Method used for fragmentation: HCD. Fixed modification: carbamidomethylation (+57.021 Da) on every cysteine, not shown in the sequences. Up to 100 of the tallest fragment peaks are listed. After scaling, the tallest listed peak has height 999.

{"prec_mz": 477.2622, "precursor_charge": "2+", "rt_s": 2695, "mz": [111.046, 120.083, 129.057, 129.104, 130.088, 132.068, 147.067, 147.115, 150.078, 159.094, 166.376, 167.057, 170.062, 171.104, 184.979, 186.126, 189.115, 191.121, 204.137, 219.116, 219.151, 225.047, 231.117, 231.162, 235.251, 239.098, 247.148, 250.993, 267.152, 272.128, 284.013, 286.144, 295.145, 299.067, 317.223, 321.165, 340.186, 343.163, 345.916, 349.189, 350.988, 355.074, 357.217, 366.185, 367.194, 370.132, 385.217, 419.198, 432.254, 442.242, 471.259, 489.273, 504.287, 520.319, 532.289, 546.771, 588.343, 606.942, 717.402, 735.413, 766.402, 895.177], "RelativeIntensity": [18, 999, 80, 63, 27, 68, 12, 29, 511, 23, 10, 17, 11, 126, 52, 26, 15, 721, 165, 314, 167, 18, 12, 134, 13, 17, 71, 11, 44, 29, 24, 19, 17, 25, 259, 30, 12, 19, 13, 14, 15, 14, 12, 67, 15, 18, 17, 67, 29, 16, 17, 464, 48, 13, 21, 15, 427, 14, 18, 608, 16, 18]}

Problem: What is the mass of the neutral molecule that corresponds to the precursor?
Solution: A neutral mass of 952.510 Da follows from (m/z − 1.00728) × 2.

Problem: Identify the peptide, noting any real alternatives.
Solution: AFFVGDLGK, 0.99

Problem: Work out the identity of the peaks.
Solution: 147.115 (y1 +K); 204.137 (y2 +G); 317.223 (y3 +L); 432.254 (y4 +D); 489.273 (y5 +G); 588.343 (y6 +V); 735.413 (y7 +F); 219.116 (b2 +AF); 366.185 (b3 +F); 129.104 (y1-H2O); 130.088 (y1-NH3); 186.126 (y2-H2O); 471.259 (y5-H2O); 717.402 (y7-H2O); 191.121 (a2); 219.151 (int FV-CO); 247.148 (int FV); 272.128 (int VGD); 286.144 (int GDL); 343.163 (int GDLG); 419.198 (int FVGD); 120.083 (F immonium)

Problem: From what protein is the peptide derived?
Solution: Antizyme inhibitor 1 (AZIN1, O14977), residues 39 to 47.

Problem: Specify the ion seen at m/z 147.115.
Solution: Identity of m/z 147.115: y1 - the last residue (K), charge 1+.

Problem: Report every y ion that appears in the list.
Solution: y1, y2, y3, y4, y5, y6 and y7.